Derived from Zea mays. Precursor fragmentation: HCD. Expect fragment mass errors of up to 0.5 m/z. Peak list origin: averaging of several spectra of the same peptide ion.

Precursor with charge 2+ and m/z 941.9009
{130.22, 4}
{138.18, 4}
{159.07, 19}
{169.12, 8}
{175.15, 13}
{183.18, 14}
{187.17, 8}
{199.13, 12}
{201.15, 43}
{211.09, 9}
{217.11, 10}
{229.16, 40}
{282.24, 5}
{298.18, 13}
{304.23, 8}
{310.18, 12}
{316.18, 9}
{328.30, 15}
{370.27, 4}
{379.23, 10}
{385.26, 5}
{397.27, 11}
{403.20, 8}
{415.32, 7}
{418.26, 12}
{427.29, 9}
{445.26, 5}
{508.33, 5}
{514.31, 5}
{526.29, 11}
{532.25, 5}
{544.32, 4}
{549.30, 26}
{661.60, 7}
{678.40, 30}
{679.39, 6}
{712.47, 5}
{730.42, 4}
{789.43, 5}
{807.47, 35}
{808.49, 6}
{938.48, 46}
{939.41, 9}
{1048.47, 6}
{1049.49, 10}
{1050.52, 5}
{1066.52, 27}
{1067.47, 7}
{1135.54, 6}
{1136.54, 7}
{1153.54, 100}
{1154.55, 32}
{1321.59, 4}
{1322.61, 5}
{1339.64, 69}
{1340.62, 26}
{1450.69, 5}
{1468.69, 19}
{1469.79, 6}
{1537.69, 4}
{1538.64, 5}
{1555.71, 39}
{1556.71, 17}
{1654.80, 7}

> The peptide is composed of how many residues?
Length: 15 residues.

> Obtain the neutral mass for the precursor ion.
It comes to 1881.787 Da, via (m/z − 1.00728) × 2.

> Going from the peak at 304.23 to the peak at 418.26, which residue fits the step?
Here the gap is 114.03, a match for asparagine (N) with its residue mass of 114.04.

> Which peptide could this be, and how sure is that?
{"EVVSEWSQMEEMNER": "99%"}

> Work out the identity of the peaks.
{"159.07": "immonium W", "175.15": "y1", "201.15": "a2", "211.09": "b2-H2O", "229.16": "b2", "304.23": "y2", "310.18": "b3-H2O", "328.30": "b3", "397.27": "b4-H2O", "415.32": "b4", "418.26": "y3", "526.29": "b5-H2O", "532.25": "y4-NH3", "544.32": "b5", "549.30": "y4", "678.40": "y5", "679.39": "y5 isotope", "712.47": "b6-H2O", "730.42": "b6", "807.47": "y6", "808.49": "y6 isotope", "938.48": "y7", "939.41": "y7 isotope", "1048.47": "y8-H2O", "1049.49": "y8-NH3", "1050.52": "y8-NH3 isotope", "1066.52": "y8", "1067.47": "y8 isotope", "1135.54": "y9-H2O", "1136.54": "y9-NH3", "1153.54": "y9", "1154.55": "y9 isotope", "1321.59": "y10-H2O", "1322.61": "y10-NH3", "1339.64": "y10", "1340.62": "y10 isotope", "1450.69": "y11-H2O", "1468.69": "y11", "1469.79": "y11 isotope", "1537.69": "y12-H2O", "1538.64": "y12-NH3", "1555.71": "y12", "1556.71": "y12 isotope", "1654.80": "y13"}

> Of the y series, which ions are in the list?
y1, y2, y3, y4, y5, y6, y7, y8, y9, y10, y11, y12 and y13.

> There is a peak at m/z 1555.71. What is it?
The ion y12 gives the peak at m/z 1555.71; it corresponds to the last 12 residues (SEWSQMEEMNER), charge 1+.

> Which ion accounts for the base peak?
That's y9 at m/z 1153.54, in other words the last 9 residues (SQMEEMNER), charge 1+.

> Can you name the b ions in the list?
b2, b3, b4, b5 and b6.